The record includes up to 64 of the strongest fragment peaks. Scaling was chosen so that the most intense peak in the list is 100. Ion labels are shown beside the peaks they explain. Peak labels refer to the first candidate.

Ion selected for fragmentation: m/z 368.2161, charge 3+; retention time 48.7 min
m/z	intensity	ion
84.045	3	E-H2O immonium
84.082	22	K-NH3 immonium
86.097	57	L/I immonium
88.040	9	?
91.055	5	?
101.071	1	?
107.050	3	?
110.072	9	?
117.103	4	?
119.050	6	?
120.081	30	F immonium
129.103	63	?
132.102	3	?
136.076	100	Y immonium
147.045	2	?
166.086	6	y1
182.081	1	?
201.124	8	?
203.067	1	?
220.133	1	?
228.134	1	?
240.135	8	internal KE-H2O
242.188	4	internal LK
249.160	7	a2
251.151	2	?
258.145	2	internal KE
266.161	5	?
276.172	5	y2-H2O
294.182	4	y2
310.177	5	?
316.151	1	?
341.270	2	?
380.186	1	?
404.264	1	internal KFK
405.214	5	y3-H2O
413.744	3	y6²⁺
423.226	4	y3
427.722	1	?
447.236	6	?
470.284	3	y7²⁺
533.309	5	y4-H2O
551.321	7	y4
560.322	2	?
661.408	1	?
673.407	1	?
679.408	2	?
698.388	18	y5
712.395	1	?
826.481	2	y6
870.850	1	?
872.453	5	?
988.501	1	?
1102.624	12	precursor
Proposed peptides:
1. YLKFKEKF (99%)
Mods: none
Elemental formula: C56H83N11O12
Calculated mass: 1101.6223 Da
Cleavages seen: 7 of 7
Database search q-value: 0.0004
Protein match: Cytochrome c oxidase assembly factor 6 homolog (COA6, Q5JTJ3)
Position in protein: 104-111
Organism: Homo sapiens
Measured neutral mass: 1101.626 Da

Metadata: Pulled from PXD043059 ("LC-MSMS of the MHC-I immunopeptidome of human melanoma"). The sample was prepared from Homo sapiens. Sample details: extract: MHC class I immunoprecipitated peptides. The peptides went into the measurement without being digested by a protease. MS/MS acquired on orbitrap.